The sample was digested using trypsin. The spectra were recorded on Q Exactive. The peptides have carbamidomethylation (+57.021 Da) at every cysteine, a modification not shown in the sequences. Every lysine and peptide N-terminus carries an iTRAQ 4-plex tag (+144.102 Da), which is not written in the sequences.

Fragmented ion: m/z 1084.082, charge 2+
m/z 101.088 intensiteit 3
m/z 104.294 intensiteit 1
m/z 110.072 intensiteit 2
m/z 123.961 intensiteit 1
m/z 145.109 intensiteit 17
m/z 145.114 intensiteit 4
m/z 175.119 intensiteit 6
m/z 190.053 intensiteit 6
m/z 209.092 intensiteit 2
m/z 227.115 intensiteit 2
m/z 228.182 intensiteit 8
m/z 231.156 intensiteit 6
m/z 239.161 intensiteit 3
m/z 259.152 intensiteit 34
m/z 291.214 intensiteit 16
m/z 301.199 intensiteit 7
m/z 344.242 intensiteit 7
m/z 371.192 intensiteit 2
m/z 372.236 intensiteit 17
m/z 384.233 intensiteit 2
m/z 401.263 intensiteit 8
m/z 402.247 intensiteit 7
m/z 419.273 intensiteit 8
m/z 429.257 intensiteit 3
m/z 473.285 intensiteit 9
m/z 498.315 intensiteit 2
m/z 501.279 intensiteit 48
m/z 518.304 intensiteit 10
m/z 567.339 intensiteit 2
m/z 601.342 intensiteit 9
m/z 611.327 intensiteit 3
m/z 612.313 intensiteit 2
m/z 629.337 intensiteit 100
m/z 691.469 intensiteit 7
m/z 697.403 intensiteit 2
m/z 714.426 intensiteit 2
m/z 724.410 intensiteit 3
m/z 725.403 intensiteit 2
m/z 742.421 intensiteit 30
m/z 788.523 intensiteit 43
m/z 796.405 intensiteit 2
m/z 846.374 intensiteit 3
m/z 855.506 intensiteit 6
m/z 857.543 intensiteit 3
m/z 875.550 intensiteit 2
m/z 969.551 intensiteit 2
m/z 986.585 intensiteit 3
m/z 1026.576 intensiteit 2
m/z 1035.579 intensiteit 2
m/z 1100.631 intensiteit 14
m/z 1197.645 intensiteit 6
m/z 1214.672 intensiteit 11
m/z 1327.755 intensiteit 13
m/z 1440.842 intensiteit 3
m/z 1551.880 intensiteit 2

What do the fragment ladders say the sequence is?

The 2+ precursor ion, m/z 1084.082, has neutral mass 2166.149 Da.

For the y series, read from the C-terminus and start from water plus a proton (19.018):
y1 291.214: +272.196 = K(+144.10)
y2 419.273: +128.059 = Q
y3 691.469: +272.196 = K(+144.10)
y4 788.523: +97.054 = P
Remaining mass between the last y ion and MH+: 1378.63 = a gap, not read here

Stepping through the b ions from the N-terminus, beginning from a proton (1.007):
b1 259.152: +258.145 = N with the terminal +144.10
b2 372.236: +113.084 = L/I
b3 501.279: +129.043 = E
b4 629.337: +128.058 = Q
b5 742.421: +113.084 = L/I
b6 855.506: +113.085 = L/I
b7 969.551: +114.045 = N
b8 1026.576: +57.025 = G

Across the two ladders, b 1026.576 to the complement of y 788.523: 353.07 = a gap, not read here

Combined: NLEQLLNG<gap 353.07>PKQK. These steps give only the mass of each gap. Each L may be isoleucine.

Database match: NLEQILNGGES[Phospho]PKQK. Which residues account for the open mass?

The gap of 353.07 is GES[Phospho], calculated 353.062.
The peptide's calculated mass is 2166.141 Da.

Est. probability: 99%
Explained peaks: b4 = 629.337, b3 = 501.279, y4 = 788.523, b1 = 259.152, b5 = 742.421, cleaved tag = 145.109, b2 = 372.236, y1 = 291.214, y8-H3PO4 = 1100.631, y10-H3PO4 = 1327.755, y9-H3PO4 = 1214.672, a3 = 473.285, a4 = 601.342, y2 = 419.273, y2-H2O = 401.263, a2 = 344.242, y2-NH3 = 402.247, y3 = 691.469, a1 = 231.156, b6 = 855.506, y5-H3PO4 = 857.543, b4-H2O = 611.327, b5-H2O = 724.410, y6-H3PO4 = 986.585, y11-H3PO4 = 1440.842, b8 = 1026.576, b7 = 969.551, b4-NH3 = 612.313, LEQ internal = 371.192, a5 = 714.426, PKQ internal = 498.315